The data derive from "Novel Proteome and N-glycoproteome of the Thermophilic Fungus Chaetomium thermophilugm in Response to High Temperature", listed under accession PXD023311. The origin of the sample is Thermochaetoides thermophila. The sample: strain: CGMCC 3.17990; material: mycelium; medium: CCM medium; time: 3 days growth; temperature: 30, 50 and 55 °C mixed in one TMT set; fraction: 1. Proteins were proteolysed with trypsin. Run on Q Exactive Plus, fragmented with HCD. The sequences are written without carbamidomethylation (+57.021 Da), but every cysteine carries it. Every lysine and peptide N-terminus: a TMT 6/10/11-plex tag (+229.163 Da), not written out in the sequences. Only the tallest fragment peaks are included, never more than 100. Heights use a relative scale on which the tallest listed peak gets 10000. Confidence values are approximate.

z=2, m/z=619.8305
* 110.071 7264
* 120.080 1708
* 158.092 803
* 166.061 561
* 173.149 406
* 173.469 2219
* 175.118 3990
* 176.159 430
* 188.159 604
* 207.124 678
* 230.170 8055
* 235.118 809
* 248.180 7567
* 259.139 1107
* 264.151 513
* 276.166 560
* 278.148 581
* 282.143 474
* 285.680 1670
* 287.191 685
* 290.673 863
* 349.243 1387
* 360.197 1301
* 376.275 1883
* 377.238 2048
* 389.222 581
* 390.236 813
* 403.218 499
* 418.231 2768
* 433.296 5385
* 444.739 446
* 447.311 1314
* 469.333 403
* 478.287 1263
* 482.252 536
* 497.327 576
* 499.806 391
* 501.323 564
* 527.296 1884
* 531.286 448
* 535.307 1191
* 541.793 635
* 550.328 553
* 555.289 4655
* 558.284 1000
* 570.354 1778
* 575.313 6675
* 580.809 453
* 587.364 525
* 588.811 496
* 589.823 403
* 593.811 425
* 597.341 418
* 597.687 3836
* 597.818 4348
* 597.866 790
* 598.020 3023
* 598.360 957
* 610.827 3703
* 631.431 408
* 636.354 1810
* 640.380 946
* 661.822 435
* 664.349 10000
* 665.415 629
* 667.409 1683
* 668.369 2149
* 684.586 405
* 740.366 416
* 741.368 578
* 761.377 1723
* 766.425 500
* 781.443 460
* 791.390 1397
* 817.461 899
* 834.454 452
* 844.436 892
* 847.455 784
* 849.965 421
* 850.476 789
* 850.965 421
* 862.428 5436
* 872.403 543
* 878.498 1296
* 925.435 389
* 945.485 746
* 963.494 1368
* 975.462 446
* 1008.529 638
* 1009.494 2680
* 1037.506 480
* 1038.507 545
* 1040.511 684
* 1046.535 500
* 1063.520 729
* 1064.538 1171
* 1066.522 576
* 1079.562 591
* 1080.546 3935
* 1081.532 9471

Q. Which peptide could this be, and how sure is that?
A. FTGEPTTTR (prob. 99%)

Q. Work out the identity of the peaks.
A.
ion	m/z
y1	175.118
y2	276.166
y5	575.313
y7	761.377
y8	862.428
b1	377.238
b2	478.287
b3	535.307
b4	664.349
b7	963.494
b8	1064.538
y1-NH3	158.092
y2-NH3	259.139
y5-NH3	558.284
b6-H2O	844.436
b7-H2O	945.485
b8-H2O	1046.535
a1	349.243
a4	636.354
parent-H2O^2	610.827
F immonium	120.080
cleaved tag	230.170